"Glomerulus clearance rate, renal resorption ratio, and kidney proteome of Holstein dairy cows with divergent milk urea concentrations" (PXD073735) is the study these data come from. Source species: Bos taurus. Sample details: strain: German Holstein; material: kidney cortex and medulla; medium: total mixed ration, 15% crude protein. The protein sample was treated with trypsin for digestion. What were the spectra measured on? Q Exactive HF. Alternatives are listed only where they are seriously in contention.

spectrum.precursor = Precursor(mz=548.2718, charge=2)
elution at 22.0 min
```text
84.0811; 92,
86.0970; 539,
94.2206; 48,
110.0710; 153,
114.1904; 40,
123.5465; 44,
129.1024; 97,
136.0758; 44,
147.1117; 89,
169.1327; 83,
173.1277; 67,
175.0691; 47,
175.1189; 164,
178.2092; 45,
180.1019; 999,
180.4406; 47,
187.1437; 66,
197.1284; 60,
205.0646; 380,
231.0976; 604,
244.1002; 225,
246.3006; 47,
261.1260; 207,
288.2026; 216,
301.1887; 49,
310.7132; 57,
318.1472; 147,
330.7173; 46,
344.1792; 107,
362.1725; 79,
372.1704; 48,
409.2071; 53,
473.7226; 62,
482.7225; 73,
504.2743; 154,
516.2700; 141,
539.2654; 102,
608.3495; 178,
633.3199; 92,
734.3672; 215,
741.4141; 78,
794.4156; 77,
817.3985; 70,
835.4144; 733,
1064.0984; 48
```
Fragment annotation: 175.1189 (y1 +R); 288.2026 (y2 +I); 504.2743 (y4 +SE); 633.3199 (y5 +E); 734.3672 (y6 +T); 835.4144 (y7 +T); 261.1260 (b2 +LM(ox)); 362.1725 (b3 +T); 817.3985 (y7-H2O); 409.2071 (y7-H2O²⁺); 482.7225 (y8-H2O²⁺); 197.1284 (b2-CH4SO); 516.2700 (prec-CH4SO²⁺); 539.2654 (prec-H2O²⁺); 86.0970 (imm. L/I)
Hits:
  LM(ox)TTESEIR - 0.99
PTMs: oxidation on M2
Chemical formula: C44H78N12O18S
Theoretical neutral mass: 1094.5278 Da
Backbone bonds with an ion: 6 of 8
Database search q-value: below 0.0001
Protein match: Ethylmalonyl-CoA decarboxylase (ECHDC1, Q2HJD5)
Position in protein: 172-180
Taxon: Bos taurus
Measured neutral mass: 1094.529 Da
Order not fixed by the main ion series: L1-M2, S6-E7